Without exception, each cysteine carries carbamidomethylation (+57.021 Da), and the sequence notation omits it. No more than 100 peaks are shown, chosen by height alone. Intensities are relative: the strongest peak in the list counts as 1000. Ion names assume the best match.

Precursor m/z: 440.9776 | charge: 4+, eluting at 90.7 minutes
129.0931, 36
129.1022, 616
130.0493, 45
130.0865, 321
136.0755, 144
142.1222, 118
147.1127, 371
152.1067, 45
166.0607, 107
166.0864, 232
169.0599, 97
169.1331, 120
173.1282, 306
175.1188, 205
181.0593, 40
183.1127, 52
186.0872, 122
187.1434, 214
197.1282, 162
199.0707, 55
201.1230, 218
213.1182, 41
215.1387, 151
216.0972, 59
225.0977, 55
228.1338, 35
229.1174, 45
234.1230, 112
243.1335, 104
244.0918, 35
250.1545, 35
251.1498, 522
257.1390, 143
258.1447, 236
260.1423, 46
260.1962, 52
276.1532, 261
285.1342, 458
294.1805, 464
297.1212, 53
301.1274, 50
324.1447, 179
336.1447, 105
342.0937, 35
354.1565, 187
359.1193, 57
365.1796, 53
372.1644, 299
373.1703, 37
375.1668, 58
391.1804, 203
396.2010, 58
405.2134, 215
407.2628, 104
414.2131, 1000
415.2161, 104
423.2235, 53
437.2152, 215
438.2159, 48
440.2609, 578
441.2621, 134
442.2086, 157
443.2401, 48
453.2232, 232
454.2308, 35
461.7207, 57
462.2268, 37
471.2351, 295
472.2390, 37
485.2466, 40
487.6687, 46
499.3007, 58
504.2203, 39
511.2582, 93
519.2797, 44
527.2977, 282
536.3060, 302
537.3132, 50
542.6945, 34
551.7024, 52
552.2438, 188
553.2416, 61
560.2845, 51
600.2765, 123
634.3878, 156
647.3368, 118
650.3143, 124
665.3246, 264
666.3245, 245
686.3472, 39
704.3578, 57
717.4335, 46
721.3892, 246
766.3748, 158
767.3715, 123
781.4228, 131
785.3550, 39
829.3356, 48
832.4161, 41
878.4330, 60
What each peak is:
m/z 129.1022: y1-H2O
m/z 130.0865: y1-NH3
m/z 136.0755: imm. Y
m/z 147.1127: y1
m/z 251.1498: b2
m/z 258.1447: y2-H2O
m/z 260.1423: y4 2+
m/z 276.1532: y2
m/z 359.1193: int. NED
m/z 373.1703: y3-H2O
m/z 375.1668: int. MKN(+0.98)
m/z 391.1804: y3
m/z 396.2010: b3-H2O
m/z 414.2131: b3
m/z 415.2161: b3 isotope
m/z 499.3007: a4
m/z 519.2797: y4
m/z 527.2977: b4
m/z 650.3143: y5
m/z 878.4330: y7
Proposed sequence: IHYLLNEDIMKN(+0.98)EK (confident)
Modified residues: deamidation on N12
Mass error: -0.1 ppm
Intensity explained: 32%
Measured neutral mass: 1759.881 Da

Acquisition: The digesting enzyme was trypsin. Mass spectrometer used: Q Exactive Plus.